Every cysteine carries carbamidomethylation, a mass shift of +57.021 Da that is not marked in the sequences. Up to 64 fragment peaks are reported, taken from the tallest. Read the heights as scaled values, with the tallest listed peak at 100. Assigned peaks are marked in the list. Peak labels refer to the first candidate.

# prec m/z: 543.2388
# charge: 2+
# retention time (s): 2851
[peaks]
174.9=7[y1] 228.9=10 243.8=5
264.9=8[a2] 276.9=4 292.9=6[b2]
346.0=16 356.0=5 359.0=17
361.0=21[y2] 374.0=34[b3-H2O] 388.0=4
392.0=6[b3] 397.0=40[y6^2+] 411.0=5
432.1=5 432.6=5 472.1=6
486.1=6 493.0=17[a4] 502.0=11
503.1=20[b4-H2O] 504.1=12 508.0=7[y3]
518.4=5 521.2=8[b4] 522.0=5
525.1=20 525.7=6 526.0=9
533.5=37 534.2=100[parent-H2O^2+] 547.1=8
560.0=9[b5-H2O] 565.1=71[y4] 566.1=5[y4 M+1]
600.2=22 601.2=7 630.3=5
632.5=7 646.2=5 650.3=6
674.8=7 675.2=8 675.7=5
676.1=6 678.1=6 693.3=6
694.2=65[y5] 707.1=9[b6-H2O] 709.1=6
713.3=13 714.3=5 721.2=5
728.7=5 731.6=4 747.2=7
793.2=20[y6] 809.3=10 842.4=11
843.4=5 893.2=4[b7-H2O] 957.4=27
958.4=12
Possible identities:
#1 EYVEGM[+15.9949]WR (prob. 0.99)
Elemental formula: C48H68N12O15S
Share of listed intensity explained: 53%

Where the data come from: Species: Rhizobium cf. leguminosarum. Recorded for this sample: material: whole cell lysate; treatment: sulfoquinovose. Digest: trypsin. Instrument: LTQ Orbitrap Elite (fragmentation by CID). Expect fragment mass errors of up to 0.5 m/z.